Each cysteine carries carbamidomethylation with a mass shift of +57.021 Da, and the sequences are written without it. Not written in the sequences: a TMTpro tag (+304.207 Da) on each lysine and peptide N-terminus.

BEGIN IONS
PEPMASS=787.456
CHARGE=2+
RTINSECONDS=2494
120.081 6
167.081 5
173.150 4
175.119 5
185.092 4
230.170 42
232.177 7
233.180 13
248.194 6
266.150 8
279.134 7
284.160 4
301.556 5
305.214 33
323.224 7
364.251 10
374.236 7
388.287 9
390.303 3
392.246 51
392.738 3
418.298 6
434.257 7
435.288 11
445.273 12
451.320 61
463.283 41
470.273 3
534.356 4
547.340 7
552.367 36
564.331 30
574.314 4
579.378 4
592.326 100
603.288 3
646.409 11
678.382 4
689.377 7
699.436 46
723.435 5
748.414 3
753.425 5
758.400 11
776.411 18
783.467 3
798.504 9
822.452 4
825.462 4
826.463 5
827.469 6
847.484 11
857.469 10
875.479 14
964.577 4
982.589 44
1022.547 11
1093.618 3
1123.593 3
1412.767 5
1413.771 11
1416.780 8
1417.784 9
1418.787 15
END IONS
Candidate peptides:
1. SAEPSVFTK, confident, 99%
Modifications: only the fixed ones; Elemental formula: C59[13C]14H118N12[15N]4O21; Theoretical neutral mass: 1572.9009 Da; Intensity explained: 72%; Backbone bonds with an ion: 8 of 8; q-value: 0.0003; Protein's organism: Rattus norvegicus; Neutral mass: 1572.897 Da; Order not shown by the fragments: none
Fragment annotation: 120.081 F immonium, 167.081 internal PS-H2O, 185.092 internal PS, 266.150 internal PSV-H2O, 284.160 internal PSV, 305.214 cleaved tag, 364.251 a1+, 392.246 b1+, 435.288 a2+, 445.273 b2-H2O+, 451.320 y1+, 463.283 b2+, 534.356 y2-H2O+, 552.367 y2+, 564.331 a3+, 574.314 b3-H2O+, 592.326 b3+, 689.377 b4+, 699.436 y3+, 748.414 a5+, 758.400 b5-H2O+, 776.411 b5+, 798.504 y4+, 847.484 a6+, 857.469 b6-H2O+, 875.479 b6+, 964.577 y6-H2O+, 982.589 y6+, 1022.547 b7+, 1093.618 y7-H2O+, 1123.593 b8+

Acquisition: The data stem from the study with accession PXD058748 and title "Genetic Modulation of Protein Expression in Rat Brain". The sample originates from Rattus norvegicus. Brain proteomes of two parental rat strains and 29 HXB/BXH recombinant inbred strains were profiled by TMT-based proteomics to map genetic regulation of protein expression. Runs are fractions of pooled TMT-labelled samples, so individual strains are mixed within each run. Sample conditions: material: whole brain. The peptides result from digestion with trypsin. The measurements used Orbitrap Fusion as the mass spectrometer and HCD for fragmentation.